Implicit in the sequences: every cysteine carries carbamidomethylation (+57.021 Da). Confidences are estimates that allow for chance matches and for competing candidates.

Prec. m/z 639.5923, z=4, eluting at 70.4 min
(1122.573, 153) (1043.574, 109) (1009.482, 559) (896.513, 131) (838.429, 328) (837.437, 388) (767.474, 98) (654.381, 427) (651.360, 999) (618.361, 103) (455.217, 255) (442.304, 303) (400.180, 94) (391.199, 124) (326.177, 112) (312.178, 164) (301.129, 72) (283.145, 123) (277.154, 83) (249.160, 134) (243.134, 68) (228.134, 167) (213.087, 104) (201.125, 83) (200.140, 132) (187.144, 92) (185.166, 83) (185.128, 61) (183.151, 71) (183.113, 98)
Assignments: 183.11 -> int. VT-H2O | 200.14 -> int. IN-CO | 201.13 -> int. VT | 213.09 -> int. PD | 228.13 -> int. IN | 243.13 -> int. LE | 249.16 -> int. YI-CO | 277.15 -> int. YI | 312.18 -> y2 | 326.18 -> y5(2+) | 391.20 -> int. YIN | 442.30 -> b4 | 455.22 -> int. PDLE | 651.36 -> y5 | 654.38 -> b6 | 767.47 -> b7 | 837.44 -> y6 | 896.51 -> b8 | 1009.48 -> y8 | 1043.57 -> b9 | 1122.57 -> y9
Rank 1: KVTLPDLEFYINLGDWPLEHR - 0.99
Modified residues: none; Molecular formula: C120H179N29O33; Calculated monoisotopic mass: 2554.3220 Da; Backbone bonds with an ion: 10 of 20; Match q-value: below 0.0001; Source protein: Protein O-glucosyltransferase 3 (Poglut3, G5E897); Residues: 224-244; Species: Mus musculus; Measured neutral mass: 2554.340 Da; Stretches of unproven order: K1-L4, P5-D6, Y10-N12, G14-D15, P17-E19, H20-R21

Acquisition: In terms of species, the sample is from Mus musculus. EVs isolated from conditioned media of GAN-KP cells; proteins analysed by LC-MS/MS on a Q Exactive and searched against SwissProt Mus musculus. The sample: strain: GAN-KP gastric cancer cells; material: extracellular vesicles from conditioned medium. Digest: trypsin. The measurements were made on Q Exactive.